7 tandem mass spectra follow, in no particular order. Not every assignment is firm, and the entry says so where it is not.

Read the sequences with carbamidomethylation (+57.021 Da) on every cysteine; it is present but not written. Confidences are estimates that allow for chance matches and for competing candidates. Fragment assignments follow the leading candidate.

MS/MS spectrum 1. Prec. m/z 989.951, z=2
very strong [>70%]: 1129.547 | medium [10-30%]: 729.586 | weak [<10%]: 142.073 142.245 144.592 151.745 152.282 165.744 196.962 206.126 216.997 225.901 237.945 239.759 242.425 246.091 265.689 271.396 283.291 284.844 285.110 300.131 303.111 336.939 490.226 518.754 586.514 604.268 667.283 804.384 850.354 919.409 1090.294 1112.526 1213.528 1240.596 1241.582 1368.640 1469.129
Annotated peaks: y4 = 490.23; y5 = 604.27; y7 = 804.38; y8 = 919.41; y10 = 1129.55; b2 = 246.09; b3 = 303.11; b7 = 850.35; y10-NH3 = 1112.53; y12-NH3 = 1368.64; internal NGQ = 300.13
Proposed peptide: MNGQYQQPLDSLNNDNK (fairly confident)
Explained intensity: 59%

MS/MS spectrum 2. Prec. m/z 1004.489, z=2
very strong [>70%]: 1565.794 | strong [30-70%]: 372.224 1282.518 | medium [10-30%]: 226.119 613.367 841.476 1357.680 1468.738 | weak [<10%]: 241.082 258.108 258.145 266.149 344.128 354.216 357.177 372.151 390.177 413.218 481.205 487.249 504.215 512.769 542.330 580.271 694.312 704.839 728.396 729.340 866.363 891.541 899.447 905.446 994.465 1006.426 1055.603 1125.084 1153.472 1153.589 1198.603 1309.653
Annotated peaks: y8 = 1153.59; y11 = 1468.74; y12 = 1565.79; b4 = 372.15; internal GEA = 258.11; internal APP = 266.15; internal PPAF = 413.22
Proposed peptide: ANGEAPPAFPYWYFLHK (fairly confident)
Explained intensity: 34%

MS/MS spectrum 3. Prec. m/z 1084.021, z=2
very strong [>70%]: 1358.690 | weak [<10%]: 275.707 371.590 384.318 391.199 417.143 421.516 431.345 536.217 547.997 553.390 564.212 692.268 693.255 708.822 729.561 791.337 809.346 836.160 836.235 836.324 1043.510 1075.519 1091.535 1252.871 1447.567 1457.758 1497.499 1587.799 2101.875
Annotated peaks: y10 = 1091.54; y13 = 1358.69; y14 = 1457.76; b7 = 809.35; b4-NH3 = 417.14; b5-NH3 = 564.21; b6-H2O = 692.27; b6-NH3 = 693.26; b7-H2O = 791.34; precursor-NH3^2+ = 1075.52
Proposed peptide: QTM[Oxidation]GFEVPGLTSEENGLSVR (tentative)

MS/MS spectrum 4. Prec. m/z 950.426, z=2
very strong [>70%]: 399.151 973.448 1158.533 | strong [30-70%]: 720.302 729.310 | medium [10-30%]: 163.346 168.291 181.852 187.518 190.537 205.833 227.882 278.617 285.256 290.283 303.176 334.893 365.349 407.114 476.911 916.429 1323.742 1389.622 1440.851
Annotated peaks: y6 = 720.30; y8 = 916.43; y9 = 973.45; y11 = 1158.53; b4 = 399.15
Proposed peptide: [Gln->pyro-Glu]-QETGITEGQGPVGEEEEK (fairly confident)
Explained intensity: 49%

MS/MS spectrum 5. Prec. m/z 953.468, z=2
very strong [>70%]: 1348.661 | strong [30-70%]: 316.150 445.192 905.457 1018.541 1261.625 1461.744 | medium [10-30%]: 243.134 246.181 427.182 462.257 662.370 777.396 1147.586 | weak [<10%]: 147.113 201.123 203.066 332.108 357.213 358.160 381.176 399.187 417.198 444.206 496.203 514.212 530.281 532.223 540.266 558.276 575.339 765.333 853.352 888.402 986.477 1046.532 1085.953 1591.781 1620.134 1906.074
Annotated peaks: y1 = 147.11; y2 = 246.18; y4 = 462.26; y5 = 575.34; y6 = 662.37; y7 = 777.40; y8 = 905.46; y9 = 1018.54; y10 = 1147.59; y11 = 1261.63; y12 = 1348.66; y13 = 1461.74; b2 = 203.07; b3 = 316.15; b4 = 445.19; b5 = 558.28; b8 = 888.40; y3-H2O = 357.21; b4-H2O = 427.18; b5-H2O = 540.27; a4 = 417.20; a5 = 530.28; internal LS = 201.12; internal LE = 243.13; internal DLE = 358.16; internal ELSN = 444.21
Proposed peptide: SDLELSNEIQDSLSEVK (confident)
Explained intensity: 91%

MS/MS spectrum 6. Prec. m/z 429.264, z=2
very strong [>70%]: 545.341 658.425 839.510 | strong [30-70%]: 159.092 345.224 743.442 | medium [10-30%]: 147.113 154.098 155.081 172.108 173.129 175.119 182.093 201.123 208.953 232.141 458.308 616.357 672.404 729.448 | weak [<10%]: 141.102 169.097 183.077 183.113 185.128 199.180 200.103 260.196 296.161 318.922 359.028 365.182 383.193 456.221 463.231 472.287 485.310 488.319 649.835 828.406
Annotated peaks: y1 = 175.12; y2 = 232.14; y3 = 345.22; y4 = 458.31; y5 = 545.34; y6 = 658.43; b2 = 200.10; b2-H2O = 182.09; b2-NH3 = 183.08; b3-NH3 = 296.16; b4-NH3 = 383.19; a2 = 172.11; internal LS-CO = 173.13; internal LS-H2O = 183.11; internal AL = 185.13; internal LS = 201.12
Proposed peptide: QALSLLGR (confident)
Explained intensity: 47%

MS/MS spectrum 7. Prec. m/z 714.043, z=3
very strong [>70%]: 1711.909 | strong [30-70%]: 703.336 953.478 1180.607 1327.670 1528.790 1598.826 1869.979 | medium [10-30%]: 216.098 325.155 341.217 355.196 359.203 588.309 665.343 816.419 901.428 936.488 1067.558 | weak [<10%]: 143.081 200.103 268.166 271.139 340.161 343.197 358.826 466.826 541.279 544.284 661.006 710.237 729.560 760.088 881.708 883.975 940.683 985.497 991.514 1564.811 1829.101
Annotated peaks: y3 = 359.20; y5 = 588.31; y6 = 703.34; y7 = 816.42; y8 = 953.48; y10 = 1180.61; y11 = 1327.67; y14 = 1598.83; y15 = 1711.91; y17 = 1869.98; b2 = 143.08; b3 = 271.14; b4-H2O = 340.16; internal AQ = 200.10; internal QS = 216.10; internal SALA = 343.20
Proposed peptide: AAQSALATVFNLHLDQTPSR (confident)
Explained intensity: 63%

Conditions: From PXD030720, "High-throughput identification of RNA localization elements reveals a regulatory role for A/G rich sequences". Biological source: Mus musculus. Proteins were cut into peptides with trypsin. Data were collected on Q Exactive HF. Processing: isotope clusters collapsed and converted to charge 1; other peaks left as measured.